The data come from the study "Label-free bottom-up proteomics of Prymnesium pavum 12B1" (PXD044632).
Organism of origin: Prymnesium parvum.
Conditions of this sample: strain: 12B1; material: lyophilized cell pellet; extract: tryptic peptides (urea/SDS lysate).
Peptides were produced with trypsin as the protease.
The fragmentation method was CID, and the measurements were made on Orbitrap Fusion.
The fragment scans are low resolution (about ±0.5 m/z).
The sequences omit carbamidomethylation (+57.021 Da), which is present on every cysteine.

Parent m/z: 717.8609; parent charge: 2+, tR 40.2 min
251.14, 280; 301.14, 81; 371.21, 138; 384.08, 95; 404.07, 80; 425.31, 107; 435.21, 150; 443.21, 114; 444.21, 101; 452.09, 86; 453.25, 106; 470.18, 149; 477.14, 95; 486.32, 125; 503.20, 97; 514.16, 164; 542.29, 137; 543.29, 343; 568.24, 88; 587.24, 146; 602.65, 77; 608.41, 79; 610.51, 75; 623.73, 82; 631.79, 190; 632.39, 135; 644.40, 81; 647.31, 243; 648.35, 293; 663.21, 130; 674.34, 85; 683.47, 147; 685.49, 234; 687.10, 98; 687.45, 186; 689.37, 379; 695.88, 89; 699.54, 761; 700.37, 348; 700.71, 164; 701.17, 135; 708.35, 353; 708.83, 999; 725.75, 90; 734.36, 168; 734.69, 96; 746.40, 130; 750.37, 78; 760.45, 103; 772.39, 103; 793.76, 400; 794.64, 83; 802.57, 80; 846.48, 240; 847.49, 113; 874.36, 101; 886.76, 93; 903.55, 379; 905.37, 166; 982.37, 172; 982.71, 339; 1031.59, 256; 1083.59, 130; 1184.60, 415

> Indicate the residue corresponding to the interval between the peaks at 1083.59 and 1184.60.
The interval measures 101.01 and matches threonine (T), residue mass 101.05.

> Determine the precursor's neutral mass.
1433.707 Da, i.e. (m/z − 1.00728) × 2.

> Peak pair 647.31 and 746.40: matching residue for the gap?
A difference of 99.09 is observed; it matches valine (V), residue mass 99.07.

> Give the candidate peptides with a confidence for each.
1. HLTTPPVPDTNDK (0.99)

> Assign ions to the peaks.
251.14: b2, 425.31: a4, 435.21: b4-H2O, 443.21: y8++, 453.25: b4, 477.14: y4, 542.29: y10++, 647.31: b6, 689.37: y6, 708.83: prec-H2O++, 746.40: b7, 982.71: y9, 1031.59: a10, 1083.59: y10, 1184.60: y11

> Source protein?
Calnexin (AB1Y20_007633, A0AB34IVY3), residues 187 to 199.

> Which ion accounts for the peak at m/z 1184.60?
It is y11 at m/z 1184.60: the last 11 residues (TTPPVPDTNDK), charge 1+.